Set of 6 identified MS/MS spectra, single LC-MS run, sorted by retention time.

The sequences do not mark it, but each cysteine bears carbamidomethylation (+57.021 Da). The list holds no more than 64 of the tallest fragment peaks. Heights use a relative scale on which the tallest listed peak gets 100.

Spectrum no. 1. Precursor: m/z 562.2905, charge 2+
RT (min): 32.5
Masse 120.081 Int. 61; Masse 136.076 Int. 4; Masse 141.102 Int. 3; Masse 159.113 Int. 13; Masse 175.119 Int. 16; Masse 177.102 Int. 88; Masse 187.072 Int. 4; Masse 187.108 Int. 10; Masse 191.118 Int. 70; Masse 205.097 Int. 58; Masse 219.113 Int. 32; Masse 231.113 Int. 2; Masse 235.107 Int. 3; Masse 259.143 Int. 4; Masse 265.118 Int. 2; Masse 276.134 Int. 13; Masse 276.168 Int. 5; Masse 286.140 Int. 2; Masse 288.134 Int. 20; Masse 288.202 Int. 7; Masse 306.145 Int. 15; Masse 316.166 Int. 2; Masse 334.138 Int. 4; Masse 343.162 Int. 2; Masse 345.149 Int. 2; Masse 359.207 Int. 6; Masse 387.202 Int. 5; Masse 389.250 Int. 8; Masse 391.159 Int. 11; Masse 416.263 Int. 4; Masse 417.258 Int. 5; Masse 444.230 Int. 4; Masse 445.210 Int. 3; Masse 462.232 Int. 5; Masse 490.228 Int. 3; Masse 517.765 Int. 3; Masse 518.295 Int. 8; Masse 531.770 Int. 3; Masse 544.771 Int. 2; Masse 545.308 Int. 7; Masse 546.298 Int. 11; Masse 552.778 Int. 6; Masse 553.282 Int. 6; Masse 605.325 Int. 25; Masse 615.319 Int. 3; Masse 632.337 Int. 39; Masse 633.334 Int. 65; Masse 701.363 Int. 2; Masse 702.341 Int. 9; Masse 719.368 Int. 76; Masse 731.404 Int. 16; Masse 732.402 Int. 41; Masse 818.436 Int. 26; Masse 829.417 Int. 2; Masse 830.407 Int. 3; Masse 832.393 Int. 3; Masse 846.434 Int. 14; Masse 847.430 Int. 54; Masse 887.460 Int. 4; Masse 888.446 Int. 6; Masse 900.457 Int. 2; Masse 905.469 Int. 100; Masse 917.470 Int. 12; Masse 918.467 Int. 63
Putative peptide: AFSVNSELTR 0.99
Elemental formula: C48H78N14O17; Cleavages seen: 8 of 9; Observed mass: 1122.566 Da
Peak assignments: 120.08 [immonium F] | 159.11 [internal SV-CO] | 175.12 [y(1)] | 187.11 [internal SV] | 191.12 [a(2)] | 219.11 [b(2)] | 235.11 [internal FS] | 259.14 [y(2)-NH3] | 276.17 [y(2)] | 288.13 [b(3)-H2O] | 306.15 [b(3)] | 387.20 [b(4)-H2O] | 389.25 [y(3)] | 444.23 [y(8)-H2O++] | 517.77 [y(9)-H2O++] | 518.30 [y(4)] | 553.28 [prec-H2O++] | 605.33 [y(5)] | 701.36 [y(6)-H2O] | 702.34 [y(6)-NH3] | 719.37 [y(6)] | 818.44 [y(7)] | 830.41 [b(8)-H2O] | 887.46 [y(8)-H2O] | 888.45 [y(8)-NH3] | 905.47 [y(8)]

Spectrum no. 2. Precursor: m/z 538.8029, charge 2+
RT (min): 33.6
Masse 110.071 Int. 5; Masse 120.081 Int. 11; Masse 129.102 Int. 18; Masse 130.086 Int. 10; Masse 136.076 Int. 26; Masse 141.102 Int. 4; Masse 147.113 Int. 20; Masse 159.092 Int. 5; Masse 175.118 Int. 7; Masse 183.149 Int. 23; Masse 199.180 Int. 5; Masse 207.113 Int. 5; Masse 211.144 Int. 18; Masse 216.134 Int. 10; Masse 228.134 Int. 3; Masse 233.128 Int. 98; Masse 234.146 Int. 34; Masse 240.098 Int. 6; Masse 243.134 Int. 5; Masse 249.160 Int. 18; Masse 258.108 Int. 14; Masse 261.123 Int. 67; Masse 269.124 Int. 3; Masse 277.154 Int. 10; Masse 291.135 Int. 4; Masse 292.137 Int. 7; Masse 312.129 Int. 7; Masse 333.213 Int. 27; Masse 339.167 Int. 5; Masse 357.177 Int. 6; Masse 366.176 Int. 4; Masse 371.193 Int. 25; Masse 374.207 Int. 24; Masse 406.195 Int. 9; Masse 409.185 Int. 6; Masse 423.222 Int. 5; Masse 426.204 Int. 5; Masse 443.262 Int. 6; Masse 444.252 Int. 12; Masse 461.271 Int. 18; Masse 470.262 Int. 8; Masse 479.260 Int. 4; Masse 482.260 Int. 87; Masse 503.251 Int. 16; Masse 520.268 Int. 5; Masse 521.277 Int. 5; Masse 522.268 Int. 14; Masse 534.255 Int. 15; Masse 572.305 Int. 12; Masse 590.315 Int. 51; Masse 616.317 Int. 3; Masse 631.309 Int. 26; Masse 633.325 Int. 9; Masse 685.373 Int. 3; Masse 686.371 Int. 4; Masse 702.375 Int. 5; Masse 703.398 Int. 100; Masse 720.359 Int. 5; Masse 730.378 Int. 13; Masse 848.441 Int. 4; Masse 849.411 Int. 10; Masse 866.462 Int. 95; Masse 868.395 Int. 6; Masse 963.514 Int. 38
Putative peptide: IPYIEQVSK 0.99
Elemental formula: C50H81N11O15; Cleavages seen: 8 of 8; Observed mass: 1075.591 Da
Peak assignments: 129.10 [y(1)-H2O] | 130.09 [y(1)-NH3] | 136.08 [immonium Y] | 147.11 [y(1)] | 183.15 [a(2)] | 211.14 [b(2)] | 216.13 [y(2)-H2O] | 228.13 [internal QV] | 233.13 [internal PY-CO] | 234.15 [y(2)] | 240.10 [internal EQ-H2O] | 243.13 [internal IE] | 249.16 [internal YI-CO] | 258.11 [internal EQ] | 261.12 [internal PY] | 277.15 [internal YI] | 333.21 [y(3)] | 339.17 [internal EQV-H2O] | 357.18 [internal EQV] | 371.19 [internal IEQ] | 374.21 [b(3)] | 406.20 [internal YIE] | 443.26 [y(4)-H2O] | 461.27 [y(4)] | 470.26 [internal IEQV] | 482.26 [y(8)++] | 503.25 [internal PYIE] | 534.26 [internal YIEQ] | 572.31 [y(5)-H2O] | 590.32 [y(5)] | 631.31 [internal PYIEQ] | 686.37 [y(6)-NH3] | 703.40 [y(6)] | 730.38 [internal PYIEQV] | 866.46 [y(7)] | 963.51 [y(8)]

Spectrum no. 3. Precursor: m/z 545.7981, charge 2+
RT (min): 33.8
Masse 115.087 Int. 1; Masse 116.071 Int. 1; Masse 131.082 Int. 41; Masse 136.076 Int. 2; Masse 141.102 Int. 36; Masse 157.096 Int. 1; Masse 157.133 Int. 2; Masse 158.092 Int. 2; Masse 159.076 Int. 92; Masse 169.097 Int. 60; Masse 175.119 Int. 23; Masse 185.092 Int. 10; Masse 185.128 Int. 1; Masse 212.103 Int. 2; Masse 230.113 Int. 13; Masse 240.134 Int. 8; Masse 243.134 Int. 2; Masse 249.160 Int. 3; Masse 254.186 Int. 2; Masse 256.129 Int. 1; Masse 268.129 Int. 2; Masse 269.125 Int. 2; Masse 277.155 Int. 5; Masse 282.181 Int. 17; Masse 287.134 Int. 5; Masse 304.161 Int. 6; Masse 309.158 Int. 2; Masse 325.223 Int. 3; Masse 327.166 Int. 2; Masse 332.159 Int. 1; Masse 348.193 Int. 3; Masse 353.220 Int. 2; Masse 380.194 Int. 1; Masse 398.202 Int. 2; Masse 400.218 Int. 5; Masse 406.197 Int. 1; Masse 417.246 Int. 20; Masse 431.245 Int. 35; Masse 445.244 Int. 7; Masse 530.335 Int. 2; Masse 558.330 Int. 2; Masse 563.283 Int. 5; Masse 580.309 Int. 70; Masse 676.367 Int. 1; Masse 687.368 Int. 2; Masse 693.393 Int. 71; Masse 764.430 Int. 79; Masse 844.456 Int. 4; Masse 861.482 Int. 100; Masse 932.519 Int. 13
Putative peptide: SAAPAIYLER 0.99
Elemental formula: C49H79N13O15; Cleavages seen: 8 of 9; Observed mass: 1089.582 Da
Peak assignments: 131.08 [a(2)] | 136.08 [immonium Y] | 141.10 [internal AP-CO] | 157.13 [internal AI-CO] | 158.09 [y(1)-NH3] | 159.08 [b(2)] | 169.10 [internal AP] | 175.12 [y(1)] | 185.13 [internal AI] | 212.10 [b(3)-H2O] | 230.11 [b(3)] | 240.13 [internal AAP] | 243.13 [internal LE] | 249.16 [internal IY-CO] | 277.16 [internal IY] | 282.18 [internal PAI] | 287.13 [y(2)-NH3] | 304.16 [y(2)] | 309.16 [b(4)-H2O] | 327.17 [b(4)] | 348.19 [internal AIY] | 353.22 [internal APAI] | 380.19 [b(5)-H2O] | 398.20 [b(5)] | 400.22 [y(3)-NH3] | 406.20 [internal YLE] | 417.25 [y(3)] | 431.25 [y(7)++] | 445.24 [internal PAIY] | 558.33 [internal PAIYL] | 563.28 [y(4)-NH3] | 580.31 [y(4)] | 676.37 [y(5)-NH3] | 687.37 [internal PAIYLE] | 693.39 [y(5)] | 764.43 [y(6)] | 844.46 [y(7)-NH3] | 861.48 [y(7)] | 932.52 [y(8)]

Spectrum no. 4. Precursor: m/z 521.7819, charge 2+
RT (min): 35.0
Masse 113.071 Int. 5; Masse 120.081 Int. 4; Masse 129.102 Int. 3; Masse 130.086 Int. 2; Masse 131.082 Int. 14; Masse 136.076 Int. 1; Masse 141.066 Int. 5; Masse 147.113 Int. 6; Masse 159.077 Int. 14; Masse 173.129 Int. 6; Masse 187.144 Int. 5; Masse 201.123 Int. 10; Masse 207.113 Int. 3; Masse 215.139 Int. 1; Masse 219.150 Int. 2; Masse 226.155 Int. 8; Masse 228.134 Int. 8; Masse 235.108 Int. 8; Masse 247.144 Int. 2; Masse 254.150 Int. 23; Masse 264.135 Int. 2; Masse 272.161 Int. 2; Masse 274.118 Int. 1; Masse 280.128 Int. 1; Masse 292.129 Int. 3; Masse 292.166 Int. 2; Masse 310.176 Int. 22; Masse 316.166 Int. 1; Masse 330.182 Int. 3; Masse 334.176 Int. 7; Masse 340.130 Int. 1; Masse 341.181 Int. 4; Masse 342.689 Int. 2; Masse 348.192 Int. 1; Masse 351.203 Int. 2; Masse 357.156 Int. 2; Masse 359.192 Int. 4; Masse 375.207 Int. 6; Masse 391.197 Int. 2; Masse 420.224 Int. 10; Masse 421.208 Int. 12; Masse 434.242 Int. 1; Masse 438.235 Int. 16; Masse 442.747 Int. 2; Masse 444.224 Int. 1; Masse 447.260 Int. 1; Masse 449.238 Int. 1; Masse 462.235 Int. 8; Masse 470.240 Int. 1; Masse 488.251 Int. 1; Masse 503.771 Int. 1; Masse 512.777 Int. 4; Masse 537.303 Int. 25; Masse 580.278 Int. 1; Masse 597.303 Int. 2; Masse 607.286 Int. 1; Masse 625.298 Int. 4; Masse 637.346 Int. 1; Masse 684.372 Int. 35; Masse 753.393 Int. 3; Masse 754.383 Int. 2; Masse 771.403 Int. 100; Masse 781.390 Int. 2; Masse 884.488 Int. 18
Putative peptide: GTISFVQYK 0.99
Elemental formula: C49H75N11O14; Cleavages seen: 7 of 8; Observed mass: 1041.549 Da
Peak assignments: 120.08 [immonium F] | 129.10 [y(1)-H2O] | 130.09 [y(1)-NH3] | 131.08 [a(2)] | 136.08 [immonium Y] | 141.07 [b(2)-H2O] | 147.11 [y(1)] | 159.08 [b(2)] | 173.13 [internal IS-CO] | 187.14 [internal TI-CO] | 201.12 [internal IS] | 207.11 [internal SF-CO] | 215.14 [internal TI] | 219.15 [internal FV-CO] | 228.13 [internal VQ] | 235.11 [internal SF] | 247.14 [internal FV] | 254.15 [b(3)-H2O] | 264.14 [internal QY-CO] | 272.16 [b(3)] | 292.13 [internal QY] | 292.17 [y(2)-H2O] | 310.18 [y(2)] | 330.18 [internal ISF-H2O] | 334.18 [y(5)-NH3++] | 341.18 [b(4)-H2O] | 342.69 [y(5)++] | 348.19 [internal ISF] | 359.19 [b(4)] | 391.20 [internal VQY] | 420.22 [y(3)-H2O] | 421.21 [y(3)-NH3] | 438.24 [y(3)] | 442.75 [y(7)++] | 447.26 [internal ISFV] | 449.24 [internal TISF] | 462.24 [internal SFVQ] | 488.25 [b(5)-H2O] | 512.78 [prec-H2O++] | 537.30 [y(4)] | 684.37 [y(5)] | 753.39 [y(6)-H2O] | 754.38 [y(6)-NH3] | 771.40 [y(6)] | 884.49 [y(7)]

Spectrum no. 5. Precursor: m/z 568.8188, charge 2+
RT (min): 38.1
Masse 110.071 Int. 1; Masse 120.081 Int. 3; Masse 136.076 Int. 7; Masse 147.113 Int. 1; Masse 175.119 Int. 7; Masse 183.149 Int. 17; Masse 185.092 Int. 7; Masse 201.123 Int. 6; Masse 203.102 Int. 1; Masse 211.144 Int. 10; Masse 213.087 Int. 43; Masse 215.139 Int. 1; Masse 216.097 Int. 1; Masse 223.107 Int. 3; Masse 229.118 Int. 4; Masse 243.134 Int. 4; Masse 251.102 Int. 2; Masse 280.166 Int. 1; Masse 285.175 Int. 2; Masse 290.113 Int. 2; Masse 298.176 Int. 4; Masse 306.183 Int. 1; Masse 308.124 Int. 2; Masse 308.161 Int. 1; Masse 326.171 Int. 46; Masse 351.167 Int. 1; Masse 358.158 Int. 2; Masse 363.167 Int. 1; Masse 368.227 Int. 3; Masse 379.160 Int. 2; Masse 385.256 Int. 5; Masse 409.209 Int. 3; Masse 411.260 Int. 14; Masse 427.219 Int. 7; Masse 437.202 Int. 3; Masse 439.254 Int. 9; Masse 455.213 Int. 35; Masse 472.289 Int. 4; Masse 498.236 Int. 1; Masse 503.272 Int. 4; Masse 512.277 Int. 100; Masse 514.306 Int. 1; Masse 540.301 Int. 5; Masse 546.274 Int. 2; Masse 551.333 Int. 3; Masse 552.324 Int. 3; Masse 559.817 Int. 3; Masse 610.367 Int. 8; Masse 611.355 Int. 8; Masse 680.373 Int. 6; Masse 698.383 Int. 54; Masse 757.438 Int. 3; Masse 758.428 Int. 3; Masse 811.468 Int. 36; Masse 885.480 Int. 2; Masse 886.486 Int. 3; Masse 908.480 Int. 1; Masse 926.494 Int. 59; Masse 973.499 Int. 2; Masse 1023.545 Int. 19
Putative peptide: LPDIEPSPLR 0.99
Elemental formula: C51H85N13O16; Cleavages seen: 8 of 9; Observed mass: 1135.623 Da
Peak assignments: 175.12 [y(1)] | 183.15 [a(2)] | 185.09 [internal PS] | 201.12 [internal DI-CO] | 211.14 [b(2)] | 213.09 [internal PD] | 215.14 [internal IE-CO] | 229.12 [internal DI] | 243.13 [internal IE] | 285.18 [y(5)++] | 298.18 [a(3)] | 308.16 [b(3)-H2O] | 326.17 [b(3)] | 358.16 [internal DIE] | 368.23 [y(3)-NH3] | 385.26 [y(3)] | 411.26 [a(4)] | 427.22 [internal IEPS] | 439.25 [b(4)] | 455.21 [internal PDIE] | 472.29 [y(4)] | 503.27 [y(9)-H2O++] | 512.28 [y(9)++] | 551.33 [y(5)-H2O] | 559.82 [prec-H2O++] | 680.37 [y(6)-H2O] | 698.38 [y(6)] | 811.47 [y(7)] | 908.48 [y(8)-H2O] | 926.49 [y(8)] | 1023.55 [y(9)]

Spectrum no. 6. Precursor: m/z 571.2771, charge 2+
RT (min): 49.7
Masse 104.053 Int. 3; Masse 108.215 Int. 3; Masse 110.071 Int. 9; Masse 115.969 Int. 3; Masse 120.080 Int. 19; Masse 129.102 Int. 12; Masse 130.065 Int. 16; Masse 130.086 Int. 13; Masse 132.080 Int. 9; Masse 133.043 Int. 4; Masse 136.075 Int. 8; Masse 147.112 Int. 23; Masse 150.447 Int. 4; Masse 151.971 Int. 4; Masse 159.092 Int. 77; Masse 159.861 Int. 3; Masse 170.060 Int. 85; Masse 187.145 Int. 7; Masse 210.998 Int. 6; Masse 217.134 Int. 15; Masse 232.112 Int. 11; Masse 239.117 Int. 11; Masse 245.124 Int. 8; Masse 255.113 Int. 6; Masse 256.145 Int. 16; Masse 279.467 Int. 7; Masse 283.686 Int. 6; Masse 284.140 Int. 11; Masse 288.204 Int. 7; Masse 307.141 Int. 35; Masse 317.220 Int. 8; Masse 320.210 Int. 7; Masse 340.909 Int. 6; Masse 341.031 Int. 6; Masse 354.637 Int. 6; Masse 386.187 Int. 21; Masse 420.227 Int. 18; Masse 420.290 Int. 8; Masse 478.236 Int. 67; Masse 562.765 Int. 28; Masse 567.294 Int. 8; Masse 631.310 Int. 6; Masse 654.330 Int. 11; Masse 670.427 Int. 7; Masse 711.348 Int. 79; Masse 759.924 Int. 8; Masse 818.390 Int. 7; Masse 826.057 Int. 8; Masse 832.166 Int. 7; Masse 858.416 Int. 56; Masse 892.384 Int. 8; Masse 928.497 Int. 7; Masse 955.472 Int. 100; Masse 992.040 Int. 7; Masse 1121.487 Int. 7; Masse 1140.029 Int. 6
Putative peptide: WPFGSFLCK 0.99
Elemental formula: C56H76N12O12S; Cleavages seen: 8 of 8; Observed mass: 1140.540 Da
Peak assignments: 120.08 [immonium F] | 129.10 [y(1)-H2O] | 130.09 [y(1)-NH3] | 133.04 [immonium C(cam)] | 147.11 [y(1)] | 159.09 [immonium W] | 256.15 [a(2)] | 284.14 [b(2)] | 307.14 [y(2)] | 420.23 [y(3)] | 478.24 [y(8)++] | 562.77 [prec-NH3++] | 567.29 [y(4)] | 654.33 [y(5)] | 711.35 [y(6)] | 858.42 [y(7)] | 955.47 [y(8)]

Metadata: Conditions of this sample: run type: standard. Precursors were fragmented using HCD. Sample: chemically synthesised peptides.